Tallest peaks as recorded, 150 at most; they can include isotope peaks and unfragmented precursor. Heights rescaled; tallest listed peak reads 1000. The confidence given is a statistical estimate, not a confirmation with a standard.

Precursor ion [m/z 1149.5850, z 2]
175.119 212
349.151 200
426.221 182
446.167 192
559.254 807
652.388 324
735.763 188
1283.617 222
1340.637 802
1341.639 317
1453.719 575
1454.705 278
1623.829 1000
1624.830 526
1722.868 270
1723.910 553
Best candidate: QGYNIVGIIGDQWSDLLGGHR [probable, 90%]
Modified residues: none; Molecular formula: C102H156N30O31; Intensity explained: 81%; Bond coverage: 8 of 20; Observed mass: 2297.155 Da
Peak assignments:
175.12	y(1)
349.15	b(3)
426.22	y(4)
446.17	b(4)-NH3
559.25	b(5)-NH3
652.39	y(6)
1283.62	y(11)
1340.64	y(12)
1341.64	y(12) M+1
1453.72	y(13)
1623.83	y(15)
1624.83	y(15) M+1

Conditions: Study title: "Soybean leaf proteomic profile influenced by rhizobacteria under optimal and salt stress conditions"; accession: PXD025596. Biological source: Glycine max. Proteins were digested with trypsin. Note that the instrument was Q Exactive HF.